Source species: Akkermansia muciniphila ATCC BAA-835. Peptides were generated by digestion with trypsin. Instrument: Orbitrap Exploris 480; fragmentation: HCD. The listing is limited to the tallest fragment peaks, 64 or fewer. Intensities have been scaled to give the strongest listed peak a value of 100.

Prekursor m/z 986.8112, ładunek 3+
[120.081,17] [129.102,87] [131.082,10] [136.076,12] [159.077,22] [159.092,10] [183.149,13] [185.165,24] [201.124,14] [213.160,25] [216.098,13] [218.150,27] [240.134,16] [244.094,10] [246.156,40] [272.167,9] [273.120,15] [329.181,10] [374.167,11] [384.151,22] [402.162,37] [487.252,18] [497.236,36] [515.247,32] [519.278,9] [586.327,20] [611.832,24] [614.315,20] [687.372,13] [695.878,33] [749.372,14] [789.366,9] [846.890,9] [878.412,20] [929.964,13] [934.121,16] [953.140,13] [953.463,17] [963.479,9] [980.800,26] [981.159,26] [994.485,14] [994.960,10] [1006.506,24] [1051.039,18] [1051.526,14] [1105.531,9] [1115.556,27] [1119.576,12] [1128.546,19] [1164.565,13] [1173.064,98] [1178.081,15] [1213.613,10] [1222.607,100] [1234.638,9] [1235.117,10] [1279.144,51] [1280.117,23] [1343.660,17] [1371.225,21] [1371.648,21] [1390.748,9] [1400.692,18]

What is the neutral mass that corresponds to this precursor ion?
Neutral mass = 3 × (m/z − 1.00728) = 2957.412 Da.

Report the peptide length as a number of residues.
27 residues long.

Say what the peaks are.
120.081 (immonium F); 131.082 (a2); 136.076 (immonium Y); 159.077 (b2); 185.165 (internal LV-CO); 201.124 (y2-NH3); 213.160 (internal LV); 216.098 (b3); 218.150 (y2); 244.094 (internal GGE); 273.120 (b4); 329.181 (y3-H2O); 374.167 (a5); 384.151 (b5-H2O); 402.162 (b5); 487.252 (a6); 497.236 (b6-H2O); 515.247 (b6); 519.278 (y5); 614.315 (b7); 749.372 (y7); 846.890 (b16++); 878.412 (y8); 929.964 (y16++); 934.121 (y25+++); 953.463 (b10-H2O); 980.800 (p-H2O+++); 994.485 (y17++); 1006.506 (y9); 1051.039 (y18++); 1105.531 (b20++); 1115.556 (y19++); 1173.064 (y20++); 1222.607 (y21++); 1279.144 (y22++); 1343.660 (b13)

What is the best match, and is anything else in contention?
TGGGELVDELESRGYEFLKETETAEKA
Posterior probability: 0.99